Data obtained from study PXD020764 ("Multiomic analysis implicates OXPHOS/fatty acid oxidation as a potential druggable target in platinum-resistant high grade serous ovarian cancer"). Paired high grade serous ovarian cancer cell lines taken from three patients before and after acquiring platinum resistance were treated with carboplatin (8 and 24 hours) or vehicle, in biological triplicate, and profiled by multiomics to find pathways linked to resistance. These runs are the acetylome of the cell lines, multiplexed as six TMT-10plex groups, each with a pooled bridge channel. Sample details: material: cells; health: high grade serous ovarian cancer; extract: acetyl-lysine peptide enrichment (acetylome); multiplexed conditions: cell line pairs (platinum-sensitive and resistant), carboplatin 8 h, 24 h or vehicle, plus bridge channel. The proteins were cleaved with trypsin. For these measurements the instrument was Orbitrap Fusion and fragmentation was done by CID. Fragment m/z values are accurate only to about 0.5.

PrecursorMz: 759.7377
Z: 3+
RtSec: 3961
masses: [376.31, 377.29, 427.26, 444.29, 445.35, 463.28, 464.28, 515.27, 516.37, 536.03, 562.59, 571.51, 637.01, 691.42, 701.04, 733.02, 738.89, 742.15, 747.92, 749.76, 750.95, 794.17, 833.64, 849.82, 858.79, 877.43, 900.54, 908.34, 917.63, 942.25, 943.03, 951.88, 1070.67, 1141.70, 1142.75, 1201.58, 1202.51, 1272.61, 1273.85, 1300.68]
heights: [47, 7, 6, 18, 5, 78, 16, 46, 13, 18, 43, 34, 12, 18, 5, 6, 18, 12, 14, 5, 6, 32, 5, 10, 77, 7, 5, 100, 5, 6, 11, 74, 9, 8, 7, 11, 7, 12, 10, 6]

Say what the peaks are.
376.31: y(1)+
463.28: y(2)+
691.42: y(4)+
877.43: y(6)+
833.64: y(12)++
917.63: y(14)++
444.29: b(2)+
515.27: b(3)+
900.54: b(6)+
1070.67: b(7)+
536.03: b(7)++
1141.70: b(8)+
571.51: b(8)++
1272.61: b(9)+
637.01: b(9)++
701.04: b(10)++
794.17: b(12)++
858.79: b(13)++
908.34: b(14)++
951.88: b(15)++
562.59: y(3)+ or b(8)-H2O++
849.82: b(13)-H2O++ or b(13)-NH3++
377.29: y(1)+ isotope
464.28: y(2)+ isotope
516.37: b(3)+ isotope
1142.75: b(8)+ isotope

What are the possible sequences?
(+229.16)-TIAPC(+57.02)QK(+42.01)AMQDAEVSK(+229.16)
Match probability: 99%

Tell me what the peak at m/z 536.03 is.
m/z 536.03 is identified as b(7)++, representing the first 7 residues (TIAPCQK), charge 2+.

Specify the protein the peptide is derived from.
Stress-70 protein, mitochondrial (HSPA9, P38646), residues 362 to 377.

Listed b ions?
b2, b3, b6, b7, b8, b9, b10, b12, b13, b14 and b15.

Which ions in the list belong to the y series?
y1, y2, y4, y6, y12 and y14.